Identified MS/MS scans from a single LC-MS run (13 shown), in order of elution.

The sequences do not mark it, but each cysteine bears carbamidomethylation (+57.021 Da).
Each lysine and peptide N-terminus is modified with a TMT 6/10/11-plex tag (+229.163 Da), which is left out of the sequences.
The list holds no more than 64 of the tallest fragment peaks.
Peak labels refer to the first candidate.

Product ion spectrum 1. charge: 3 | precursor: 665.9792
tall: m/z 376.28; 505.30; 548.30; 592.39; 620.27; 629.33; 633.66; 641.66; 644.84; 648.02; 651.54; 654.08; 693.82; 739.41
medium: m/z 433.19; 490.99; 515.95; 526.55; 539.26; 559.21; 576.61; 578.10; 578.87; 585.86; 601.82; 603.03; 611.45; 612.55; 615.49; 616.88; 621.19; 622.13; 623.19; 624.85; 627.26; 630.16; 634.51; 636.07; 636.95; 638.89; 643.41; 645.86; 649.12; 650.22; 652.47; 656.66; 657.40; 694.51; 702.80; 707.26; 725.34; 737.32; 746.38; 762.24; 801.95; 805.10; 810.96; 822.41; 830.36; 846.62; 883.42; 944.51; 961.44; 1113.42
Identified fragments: 376.28 is y1 +K; 505.30 is y2 +E; 592.39 is y3 +S; 739.41 is y4 +F; 883.42 is y6 +GS; 515.95 is y7++ +M[Oxidation]; 559.21 is y8++ +S; 490.99 is b3 +SSS; 578.10 is b4 +S; 707.26 is b5 +E; 822.41 is b6 +D; 1113.42 is b9 +GSM[Oxidation]; 585.86 is b10++ +G; 629.33 is b11++ +S; 702.80 is b12++ +F; 746.38 is b13++ +S; 810.96 is b14++ +E; 433.19 is y6-H2O++; 548.30 is b9-H2O++; 620.27 is b11-H2O++; 693.82 is b12-H2O++; 801.95 is b14-H2O++
Shortlist:
  SSSSEDGSM[Oxidation]GSFSEK (prob. 0.99)
Elemental formula: C75[13C]8H132N18[15N]2O34S | Calculated monoisotopic mass: 1994.9145 Da | Precursor mass error: +0.7 ppm | Bond coverage: 12 of 14 | Precursor neutral mass: 1994.916 Da

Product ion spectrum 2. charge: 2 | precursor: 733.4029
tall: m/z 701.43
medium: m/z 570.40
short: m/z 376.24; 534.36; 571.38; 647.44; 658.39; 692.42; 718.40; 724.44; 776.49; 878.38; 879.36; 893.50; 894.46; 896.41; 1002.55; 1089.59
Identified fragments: 376.24 is y1 +K; 534.36 is y3 +AS; 1002.55 is y7; 1089.59 is y8 +S; 724.44 is p-H2O++
Shortlist:
  M[Oxidation]SPEELASK (prob. 0.90)
Elemental formula: C57[13C]8H110N12[15N]2O21S | Calculated monoisotopic mass: 1464.7900 Da | Precursor mass error: +0.9 ppm | Bond coverage: 4 of 8 | Precursor neutral mass: 1464.791 Da

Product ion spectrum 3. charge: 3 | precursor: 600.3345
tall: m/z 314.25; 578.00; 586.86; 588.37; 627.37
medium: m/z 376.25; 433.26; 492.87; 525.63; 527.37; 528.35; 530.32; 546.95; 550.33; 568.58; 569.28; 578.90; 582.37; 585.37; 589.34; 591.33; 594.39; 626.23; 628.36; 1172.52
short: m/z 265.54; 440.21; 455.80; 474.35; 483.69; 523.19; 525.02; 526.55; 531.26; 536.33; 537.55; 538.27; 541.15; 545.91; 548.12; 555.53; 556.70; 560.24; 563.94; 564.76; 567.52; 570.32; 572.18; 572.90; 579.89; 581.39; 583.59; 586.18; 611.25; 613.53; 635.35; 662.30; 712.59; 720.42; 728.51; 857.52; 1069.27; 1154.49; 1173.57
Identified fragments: 376.25 is y1 +K; 433.26 is y2 +G; 530.32 is y3 +P; 627.37 is y4 +P; 314.25 is y4++; 728.51 is y5 +T; 492.87 is b7++; 536.33 is b8++ +S; 1172.52 is b9 +T; 586.86 is b9++; 635.35 is b10++ +P; 578.00 is b9-H2O++; 531.26 is y3 M+1; 628.36 is y4 M+1; 1173.57 is b9 M+1
Shortlist:
  HCGLSLSSTPPGK (prob. 0.99)
Elemental formula: C72[13C]8H133N19[15N]2O23S | Calculated monoisotopic mass: 1797.9813 Da | Precursor mass error: +0.2 ppm | Bond coverage: 6 of 12 | Precursor neutral mass: 1797.982 Da

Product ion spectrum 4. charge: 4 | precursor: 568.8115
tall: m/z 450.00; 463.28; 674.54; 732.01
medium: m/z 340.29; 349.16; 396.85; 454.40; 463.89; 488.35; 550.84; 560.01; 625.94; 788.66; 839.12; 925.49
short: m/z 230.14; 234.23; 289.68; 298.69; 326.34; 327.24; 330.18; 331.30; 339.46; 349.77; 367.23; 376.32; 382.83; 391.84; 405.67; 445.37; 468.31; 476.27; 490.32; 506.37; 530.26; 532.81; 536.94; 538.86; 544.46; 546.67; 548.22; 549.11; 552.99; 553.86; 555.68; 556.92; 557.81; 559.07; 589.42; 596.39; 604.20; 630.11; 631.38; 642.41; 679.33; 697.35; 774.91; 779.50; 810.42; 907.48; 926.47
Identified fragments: 376.32 is y1 +K; 463.28 is y2 +S; 544.46 is y7++; 625.94 is y8++ +Y; 674.54 is y9++ +P; 450.00 is y9+++; 732.01 is y10++ +D; 788.66 is y11++ +L; 839.12 is y12++ +T; 560.01 is y12+++; 367.23 is b1 +H; 468.31 is b2 +T; 596.39 is b3 +Q; 298.69 is b3++; 697.35 is b4 +T; 349.16 is b4++; 810.42 is b5 +L; 925.49 is b6 +D; 340.29 is b4-H2O++; 454.40 is b6-H2O++; 926.47 is b6 M+1
Shortlist:
  HTQTLDPYNRPWASK (prob. 0.99)
Elemental formula: C97[13C]8H160N26[15N]2O28 | Calculated monoisotopic mass: 2271.2166 Da | Precursor mass error: +0.1 ppm | Bond coverage: 10 of 14 | Precursor neutral mass: 2271.217 Da

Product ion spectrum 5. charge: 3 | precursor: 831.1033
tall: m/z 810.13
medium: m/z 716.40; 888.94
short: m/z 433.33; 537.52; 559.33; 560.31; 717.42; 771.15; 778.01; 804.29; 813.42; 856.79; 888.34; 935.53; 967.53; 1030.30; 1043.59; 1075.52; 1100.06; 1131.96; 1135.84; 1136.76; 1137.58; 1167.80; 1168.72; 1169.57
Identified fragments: 716.40 is y5; 1075.52 is y15++; 559.33 is b3 +ITD; 967.53 is b6 +NM[Oxidation]F; 560.31 is b3 M+1; 717.42 is y5 M+1
Shortlist:
  ITDNM[Oxidation]FCAGYKPGEGK (prob. 0.90)
Elemental formula: C101[13C]12H178N23[15N]3O32S2 | Calculated monoisotopic mass: 2490.2856 Da | Precursor mass error: +1.0 ppm | Bond coverage: 4 of 15 | Precursor neutral mass: 2490.288 Da

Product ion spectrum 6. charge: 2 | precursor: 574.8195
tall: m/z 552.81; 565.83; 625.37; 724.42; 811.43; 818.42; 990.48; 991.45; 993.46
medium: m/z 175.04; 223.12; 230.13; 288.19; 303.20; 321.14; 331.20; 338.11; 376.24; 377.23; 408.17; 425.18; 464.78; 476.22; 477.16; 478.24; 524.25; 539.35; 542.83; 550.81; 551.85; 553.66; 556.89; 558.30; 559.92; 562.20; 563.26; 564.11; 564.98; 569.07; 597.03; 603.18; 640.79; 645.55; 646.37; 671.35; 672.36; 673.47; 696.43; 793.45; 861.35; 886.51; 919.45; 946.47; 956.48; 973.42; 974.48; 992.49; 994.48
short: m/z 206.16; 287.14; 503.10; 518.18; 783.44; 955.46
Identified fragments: 175.04 is y1 +R; 338.11 is y2 +Y; 425.18 is y3 +S; 524.25 is y4 +V; 671.35 is y5 +F; 818.42 is y6 +F; 331.20 is b1 +T; 478.24 is b2 +F; 625.37 is b3 +F; 724.42 is b4 +V; 811.43 is b5 +S; 974.48 is b6 +Y; 321.14 is y2-NH3; 408.17 is y3-NH3; 793.45 is b5-H2O; 956.48 is b6-H2O; 303.20 is a1; 696.43 is a4; 783.44 is a5; 946.47 is a6; 565.83 is p-H2O++
Shortlist:
  TFFVSYR (prob. 0.99)
Elemental formula: C53[13C]4H82N11[15N]O13 | Calculated monoisotopic mass: 1147.6229 Da | Precursor mass error: +1.4 ppm | Bond coverage: 6 of 6 | Precursor neutral mass: 1147.624 Da

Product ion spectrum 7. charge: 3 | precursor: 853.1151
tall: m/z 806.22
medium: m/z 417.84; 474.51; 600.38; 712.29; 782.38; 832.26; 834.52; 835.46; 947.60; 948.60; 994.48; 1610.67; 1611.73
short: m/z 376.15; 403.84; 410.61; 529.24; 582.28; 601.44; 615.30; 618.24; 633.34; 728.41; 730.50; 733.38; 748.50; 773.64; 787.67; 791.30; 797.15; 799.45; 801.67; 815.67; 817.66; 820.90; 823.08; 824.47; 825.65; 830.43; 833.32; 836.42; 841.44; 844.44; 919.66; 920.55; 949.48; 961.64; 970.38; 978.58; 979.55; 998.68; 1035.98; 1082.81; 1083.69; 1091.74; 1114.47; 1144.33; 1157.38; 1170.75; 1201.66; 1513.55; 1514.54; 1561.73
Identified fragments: 832.26 is y8; 1513.55 is y14; 1610.67 is y15 +P; 806.22 is y15++; 979.55 is y18++ +PHL; 529.24 is b3 +VLS; 600.38 is b4 +A; 834.52 is b6 +PH; 417.84 is b6++; 947.60 is b7 +L; 474.51 is b7++; 748.50 is y14-H2O++; 919.66 is a7; 601.44 is b4 M+1; 833.32 is y8 M+1; 948.60 is b7 M+1; 1514.54 is y14 M+1
Shortlist:
  VLSAPHLPPSSCSYTISAEGVR (prob. 0.99)
Elemental formula: C109[13C]4H182N29[15N]O35S | Calculated monoisotopic mass: 2556.3209 Da | Precursor mass error: +1.0 ppm | Bond coverage: 6 of 21 | Precursor neutral mass: 2556.323 Da

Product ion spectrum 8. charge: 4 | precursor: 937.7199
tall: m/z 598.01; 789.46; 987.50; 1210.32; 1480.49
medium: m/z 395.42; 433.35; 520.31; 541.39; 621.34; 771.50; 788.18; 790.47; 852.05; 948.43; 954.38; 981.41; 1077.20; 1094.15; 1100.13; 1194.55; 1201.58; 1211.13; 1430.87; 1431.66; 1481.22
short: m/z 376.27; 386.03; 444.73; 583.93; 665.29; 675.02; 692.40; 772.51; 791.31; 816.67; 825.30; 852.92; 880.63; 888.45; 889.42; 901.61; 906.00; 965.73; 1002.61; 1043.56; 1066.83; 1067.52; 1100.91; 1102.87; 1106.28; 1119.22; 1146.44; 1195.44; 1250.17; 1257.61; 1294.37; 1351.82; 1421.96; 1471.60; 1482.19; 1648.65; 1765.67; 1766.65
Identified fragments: 376.27 is y1 +K; 433.35 is y2 +G; 520.31 is y3 +S; 621.34 is y4 +T; 692.40 is y5 +A; 789.46 is y6 +P; 395.42 is y6++; 888.45 is y7 +V; 444.73 is y7++; 541.39 is b7++; 1194.55 is b8 +L; 598.01 is b8++; 675.02 is b10++ +PG; 788.18 is b12++ +PE; 852.05 is b14++ +GA; 880.63 is b15++ +G; 1002.61 is b17++ +PF; 1210.32 is b21++; 1294.37 is b23++ +PA; 1351.82 is b24++ +D; 1430.87 is b26++ +SA; 1480.49 is b27++ +V; 771.50 is y6-H2O; 948.43 is b6-H2O; 790.47 is y6 M+1; 889.42 is y7 M+1; 1195.44 is b8 M+1
Shortlist:
  FHTSTYDLPGPEGAGPFEASQPADSAVPATSGK (prob. 0.99)
Elemental formula: C161[13C]8H253N39[15N]2O55 | Calculated monoisotopic mass: 3746.8470 Da | Precursor mass error: +0.9 ppm | Bond coverage: 17 of 32 | Precursor neutral mass: 3746.850 Da

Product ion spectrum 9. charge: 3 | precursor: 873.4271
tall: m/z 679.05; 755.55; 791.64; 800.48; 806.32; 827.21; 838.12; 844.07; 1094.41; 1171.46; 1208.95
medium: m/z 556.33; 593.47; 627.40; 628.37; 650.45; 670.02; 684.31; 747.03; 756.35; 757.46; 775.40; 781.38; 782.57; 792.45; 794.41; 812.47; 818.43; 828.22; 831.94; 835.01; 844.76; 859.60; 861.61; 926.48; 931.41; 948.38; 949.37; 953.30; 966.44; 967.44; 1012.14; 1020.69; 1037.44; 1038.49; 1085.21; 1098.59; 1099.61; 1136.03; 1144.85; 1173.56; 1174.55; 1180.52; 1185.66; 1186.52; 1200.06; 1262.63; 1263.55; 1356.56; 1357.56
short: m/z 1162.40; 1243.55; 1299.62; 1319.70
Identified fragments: 1037.44 is y11; 1262.63 is y14 +PGA; 1319.70 is y15 +G; 556.33 is b3 +LNV; 627.40 is b4 +A; 684.31 is b5 +G; 755.55 is b6 +A; 812.47 is b7 +G; 926.48 is b9 +GG; 1098.59 is b11 +GD; 1185.66 is b12 +S; 593.47 is b12++; 1299.62 is b14 +GG; 650.45 is b14++; 1356.56 is b15 +G; 679.05 is b15++; 791.64 is b18++ +PGA; 827.21 is b19++ +A; 1020.69 is b23++; 1094.41 is b24++ +F; 1144.85 is b25++ +T; 1180.52 is b26++ +A; 1208.95 is b27++ +G; 948.38 is y10-H2O; 794.41 is b7-H2O; 670.02 is b15-H2O++; 747.03 is b17-H2O++; 1085.21 is b24-H2O++; 628.37 is b4 M+1; 949.37 is y10-H2O M+1; 1038.49 is y11 M+1; 1099.61 is b11 M+1; 1357.56 is b15 M+1
Shortlist:
  LNVAGAGGGGDSGGGPGAATDGNFTAGLA (prob. 0.90)
Elemental formula: C106[13C]4H173N32[15N]O41 | Calculated monoisotopic mass: 2617.2571 Da | Precursor mass error: +0.9 ppm | Bond coverage: 17 of 28 | Precursor neutral mass: 2617.259 Da

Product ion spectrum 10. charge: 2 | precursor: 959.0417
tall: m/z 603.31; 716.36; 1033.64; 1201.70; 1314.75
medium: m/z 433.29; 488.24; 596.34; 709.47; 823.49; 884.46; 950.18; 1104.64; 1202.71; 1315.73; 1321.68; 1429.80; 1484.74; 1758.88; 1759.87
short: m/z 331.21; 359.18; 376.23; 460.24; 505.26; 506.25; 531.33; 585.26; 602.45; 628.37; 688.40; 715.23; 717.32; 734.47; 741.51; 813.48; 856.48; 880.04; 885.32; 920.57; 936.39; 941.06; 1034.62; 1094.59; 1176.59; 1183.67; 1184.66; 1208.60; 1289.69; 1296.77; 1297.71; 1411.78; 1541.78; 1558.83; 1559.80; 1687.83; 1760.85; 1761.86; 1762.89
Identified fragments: 376.23 is y1 +K; 433.29 is y2 +G; 596.34 is y3 +Y; 709.47 is y4 +L; 823.49 is y5 +N; 1033.64 is y7 +PL; 1104.64 is y8 +A; 1201.70 is y9 +P; 1314.75 is y10 +I; 1429.80 is y11 +D; 1558.83 is y12 +E; 359.18 is b1 +E; 488.24 is b2 +E; 603.31 is b3 +D; 716.36 is b4 +I; 813.48 is b5 +P; 884.46 is b6 +A; 1094.59 is b8 +PL; 1208.60 is b9 +N; 1321.68 is b10 +L; 1484.74 is b11 +Y; 1541.78 is b12 +G; 1411.78 is y11-H2O; 585.26 is b3-H2O; 331.21 is a1; 460.24 is a2; 688.40 is a4; 856.48 is a6; 950.18 is p-H2O++; 717.32 is b4 M+1; 885.32 is b6 M+1; 1034.62 is y7 M+1; 1202.71 is y9 M+1; 1315.73 is y10 M+1; 1559.80 is y12 M+1
Shortlist:
  EEDIPAPLNLYGK (prob. 0.99)
Elemental formula: C82[13C]8H143N17[15N]2O26 | Calculated monoisotopic mass: 1916.0661 Da | Precursor mass error: +1.4 ppm | Bond coverage: 11 of 12 | Precursor neutral mass: 1916.069 Da

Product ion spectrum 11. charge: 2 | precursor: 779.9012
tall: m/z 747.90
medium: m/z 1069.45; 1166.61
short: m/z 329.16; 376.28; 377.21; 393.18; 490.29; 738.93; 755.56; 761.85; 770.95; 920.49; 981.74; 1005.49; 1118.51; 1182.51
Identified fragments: 393.18 is y3 +AM[Oxidation]R; 1069.45 is y9; 377.21 is b1 +F; 490.29 is b2 +L; 920.49 is b6; 1166.61 is b8 +MD; 770.95 is p-H2O++
Shortlist:
  FLPSVFMDAM[Oxidation]R (prob. 0.90)
Elemental formula: C68[13C]4H112N15[15N]O18S2 | Calculated monoisotopic mass: 1557.7886 Da | Precursor mass error: -0.5 ppm | Bond coverage: 4 of 10 | Precursor neutral mass: 1557.788 Da

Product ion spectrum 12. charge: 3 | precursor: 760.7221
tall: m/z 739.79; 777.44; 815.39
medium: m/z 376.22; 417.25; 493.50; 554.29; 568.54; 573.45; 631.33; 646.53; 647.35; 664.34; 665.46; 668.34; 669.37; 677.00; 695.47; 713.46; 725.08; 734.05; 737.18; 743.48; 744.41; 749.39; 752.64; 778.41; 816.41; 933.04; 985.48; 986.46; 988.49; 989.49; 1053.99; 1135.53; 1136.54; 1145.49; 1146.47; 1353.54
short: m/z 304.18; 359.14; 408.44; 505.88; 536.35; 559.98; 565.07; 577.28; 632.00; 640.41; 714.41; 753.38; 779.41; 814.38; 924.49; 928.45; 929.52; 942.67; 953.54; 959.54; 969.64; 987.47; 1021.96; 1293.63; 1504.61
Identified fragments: 304.18 is y2 +ER; 417.25 is y3 +L; 554.29 is y4 +H; 668.34 is y5 +N; 815.39 is y6 +F; 928.45 is y7 +I; 985.48 is y8 +G; 493.50 is y8++; 1145.49 is y9 +C; 573.45 is y9++; 752.64 is y12++ +PNF; 969.64 is y16++; 577.28 is b3 +LM[Oxidation]S; 664.34 is b4 +S; 777.44 is b5 +L; 988.49 is b7 +PN; 1135.53 is b8 +F; 568.54 is b8++; 677.00 is b10++ +CG; 989.49 is b15++; 1053.99 is b16++ +E; 536.35 is y4-H2O; 743.48 is y12-H2O++; 749.39 is a5; 665.46 is b4 M+1; 669.37 is y5 M+1; 778.41 is b5 M+1; 816.41 is y6 M+1
Shortlist:
  LM[Oxidation]SSLPNFCGIFNHLER (prob. 0.99)
Elemental formula: C98[13C]4H159N26[15N]O28S2 | Calculated monoisotopic mass: 2279.1394 Da | Precursor mass error: +2.2 ppm | Bond coverage: 14 of 16 | Precursor neutral mass: 2279.144 Da

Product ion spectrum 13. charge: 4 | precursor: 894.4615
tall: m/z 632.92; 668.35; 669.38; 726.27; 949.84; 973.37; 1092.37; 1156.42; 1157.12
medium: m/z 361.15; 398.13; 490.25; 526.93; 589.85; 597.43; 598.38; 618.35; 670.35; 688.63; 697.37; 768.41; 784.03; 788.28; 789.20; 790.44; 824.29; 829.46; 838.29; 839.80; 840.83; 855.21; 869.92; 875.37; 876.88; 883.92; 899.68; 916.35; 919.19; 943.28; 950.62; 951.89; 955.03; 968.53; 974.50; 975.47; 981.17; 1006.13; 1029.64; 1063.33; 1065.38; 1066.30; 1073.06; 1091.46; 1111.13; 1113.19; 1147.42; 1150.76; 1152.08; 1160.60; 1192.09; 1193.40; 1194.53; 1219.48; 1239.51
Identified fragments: 361.15 is y3 +GER; 490.25 is y4 +E; 618.35 is y5 +Q; 788.28 is y7 +GL; 916.35 is y8 +Q; 973.37 is y9 +G; 1063.33 is y20++; 1091.46 is y21++ +G; 1156.42 is y22++ +E; 668.35 is b4; 1065.38 is b7 +PWN; 1193.40 is b8 +Q; 632.92 is b9++ +A; 1239.51 is y12-NH3; 789.20 is y7 M+1; 974.50 is y9 M+1; 1194.53 is b8 M+1
Shortlist:
  VEPIPWNQAEGDLTPDEVVALVGQGLQEGER (prob. 0.90)
Elemental formula: C154[13C]4H249N40[15N]O53 | Calculated monoisotopic mass: 3573.8154 Da | Precursor mass error: +0.4 ppm | Bond coverage: 12 of 30 | Precursor neutral mass: 3573.817 Da

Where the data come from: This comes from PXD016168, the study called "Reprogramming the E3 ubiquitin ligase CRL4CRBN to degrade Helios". The sample derives from Homo sapiens. Recorded for this sample: run type: fraction series; strain: Jurkat; material: cells; health: T-cell acute lymphoblastic leukemia cell line; time: 4 hours; tmt channels: vehicle (DMSO) x3, ALV1 1 µM, ALV2 1 µM; fraction: 4. The enzyme used for digestion was trypsin. Which instrument and fragmentation? Orbitrap Fusion Lumos and CID. Expect fragment mass errors of up to 0.5 m/z.